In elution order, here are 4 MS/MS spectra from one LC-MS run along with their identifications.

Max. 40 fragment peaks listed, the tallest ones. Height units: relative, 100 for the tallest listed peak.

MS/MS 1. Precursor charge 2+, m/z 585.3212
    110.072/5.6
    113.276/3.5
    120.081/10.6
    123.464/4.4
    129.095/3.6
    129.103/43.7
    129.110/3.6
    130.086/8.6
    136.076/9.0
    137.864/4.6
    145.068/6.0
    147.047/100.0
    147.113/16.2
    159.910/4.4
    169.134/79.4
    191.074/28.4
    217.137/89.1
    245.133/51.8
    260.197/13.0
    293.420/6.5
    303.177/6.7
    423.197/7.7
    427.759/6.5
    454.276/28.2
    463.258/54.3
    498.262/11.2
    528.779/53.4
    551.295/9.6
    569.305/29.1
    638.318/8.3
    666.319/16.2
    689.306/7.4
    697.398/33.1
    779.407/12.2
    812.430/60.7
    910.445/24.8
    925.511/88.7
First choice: LMLDKDGHIK 0.99
Calculated monoisotopic mass: 1168.6274 Da
Precursor mass error: +0.4 ppm
Bonds covered: 8 of 9
Neutral mass: 1168.628 Da
Residues the ladder does not order: G7-H8
Peaks accounted for:
* 147.113 = y1
* 260.197 = y2
* 454.276 = y4
* 569.305 = y5
* 697.398 = y6
* 812.430 = y7
* 925.511 = y8
* 463.258 = y8^2
* 528.779 = y9^2
* 245.133 = b2
* 910.445 = b8
* 129.103 = y1-18
* 130.086 = y1-17
* 551.295 = y5-18
* 217.137 = a2
* 423.197 = internal DGHI
* 110.072 = imm(H)

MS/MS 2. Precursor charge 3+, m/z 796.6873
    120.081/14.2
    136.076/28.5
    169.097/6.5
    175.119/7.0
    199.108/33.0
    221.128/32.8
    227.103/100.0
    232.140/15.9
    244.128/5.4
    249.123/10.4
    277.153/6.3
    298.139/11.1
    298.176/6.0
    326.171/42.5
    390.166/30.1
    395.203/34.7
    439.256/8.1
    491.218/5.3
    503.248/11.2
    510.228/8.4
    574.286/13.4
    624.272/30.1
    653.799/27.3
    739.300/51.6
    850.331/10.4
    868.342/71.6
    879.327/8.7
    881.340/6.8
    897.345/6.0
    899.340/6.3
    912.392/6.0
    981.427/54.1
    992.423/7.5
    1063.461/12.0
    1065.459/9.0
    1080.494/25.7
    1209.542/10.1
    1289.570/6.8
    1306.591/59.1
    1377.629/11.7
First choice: [Carbamyl]-FC[Carbamidomethyl]GTPEYLAPEVLEDNDYGR 0.99
Calculated monoisotopic mass: 2387.0376 Da
Precursor mass error: +1.0 ppm
Bonds covered: 12 of 19
Neutral mass: 2387.040 Da
Residues the ladder does not order: F1-L8
Peaks accounted for:
* 175.119 = y1
* 232.140 = y2
* 395.203 = y3
* 510.228 = y4
* 624.272 = y5
* 739.300 = y6
* 868.342 = y7
* 981.427 = y8
* 491.218 = y8^2
* 1080.494 = y9
* 1209.542 = y10
* 1306.591 = y11
* 653.799 = y11^2
* 1377.629 = y12
* 850.331 = y7-18
* 1063.461 = y9-17
* 1289.570 = y11-17
* 169.097 = internal AP
* 199.108 = internal TP
* 227.103 = internal PE
* 277.153 = internal YL
* 298.139 = internal APE
* 326.171 = internal PEV
* 390.166 = internal PEY
* 439.256 = internal PEVL
* 503.248 = internal PEYL
* 574.286 = internal PEYLA
* 120.081 = imm(F)
* 136.076 = imm(Y)

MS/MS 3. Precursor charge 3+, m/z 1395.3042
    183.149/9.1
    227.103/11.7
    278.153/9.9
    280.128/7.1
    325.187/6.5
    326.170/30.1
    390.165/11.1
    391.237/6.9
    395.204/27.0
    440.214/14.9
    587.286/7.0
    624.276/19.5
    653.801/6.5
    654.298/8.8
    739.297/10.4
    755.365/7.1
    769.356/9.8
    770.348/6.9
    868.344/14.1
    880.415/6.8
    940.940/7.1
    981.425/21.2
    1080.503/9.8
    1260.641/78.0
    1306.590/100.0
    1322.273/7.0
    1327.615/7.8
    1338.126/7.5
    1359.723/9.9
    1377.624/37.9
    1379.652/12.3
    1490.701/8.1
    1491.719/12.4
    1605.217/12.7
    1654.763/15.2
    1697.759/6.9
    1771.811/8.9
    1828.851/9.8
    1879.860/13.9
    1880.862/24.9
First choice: DFGLC[Carbamidomethyl]KEGITDAATMKTFC[Carbamidomethyl]GTPEYLAPEVLEDNDYGR 0.90
Calculated monoisotopic mass: 4182.8860 Da
Precursor mass error: +1.1 ppm
Bonds covered: 11 of 36
Neutral mass: 4182.891 Da
Residues the ladder does not order: D1-A12, A13-T21, P22-Y24, P27-E28, N33-D34, Y35-R37
Peaks accounted for:
* 395.204 = y3
* 624.276 = y5
* 739.297 = y6
* 868.344 = y7
* 981.425 = y8
* 1080.503 = y9
* 1306.590 = y11
* 653.801 = y11^2
* 1377.624 = y12
* 1490.701 = y13
* 1879.860 = y16
* 654.298 = b12^2
* 1771.811 = b32-18^2
* 1828.851 = b33-18^2
* 227.103 = internal PE
* 326.170 = internal PEV
* 390.165 = internal PEY
* 1880.862 = y16 13C

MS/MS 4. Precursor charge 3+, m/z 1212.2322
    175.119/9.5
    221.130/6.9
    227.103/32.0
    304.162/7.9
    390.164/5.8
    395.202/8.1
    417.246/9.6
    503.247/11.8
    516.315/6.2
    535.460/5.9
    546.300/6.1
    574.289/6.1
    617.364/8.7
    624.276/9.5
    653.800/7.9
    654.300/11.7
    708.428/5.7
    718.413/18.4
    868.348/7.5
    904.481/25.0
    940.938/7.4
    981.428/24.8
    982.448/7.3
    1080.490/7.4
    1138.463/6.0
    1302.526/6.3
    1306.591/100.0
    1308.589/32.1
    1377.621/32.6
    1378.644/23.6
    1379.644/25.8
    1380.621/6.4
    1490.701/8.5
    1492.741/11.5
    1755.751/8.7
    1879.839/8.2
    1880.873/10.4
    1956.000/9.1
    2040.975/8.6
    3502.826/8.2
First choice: [Carbamyl]-KEGITDAATMKTFC[Carbamidomethyl]GTPEYLAPEVLEDNDYGR 0.90
Calculated monoisotopic mass: 3633.6603 Da
Precursor mass error: +4.0 ppm
Bonds covered: 10 of 31
Neutral mass: 3633.675 Da
Residues the ladder does not order: K1-T16, P17-Y19, P22-E23, E26-D27, N28-D29, Y30-G31
Peaks accounted for:
* 175.119 = y1
* 395.202 = y3
* 624.276 = y5
* 868.348 = y7
* 981.428 = y8
* 1080.490 = y9
* 1306.591 = y11
* 653.800 = y11^2
* 1377.621 = y12
* 1490.701 = y13
* 1879.839 = y16
* 982.448 = b18-18^2
* 227.103 = internal PE
* 390.164 = internal PEY
* 503.247 = internal PEYL
* 574.289 = internal PEYLA
* 654.300 = y11^2 13C

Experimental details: The origin of the sample is Homo sapiens. Frag. method: HCD.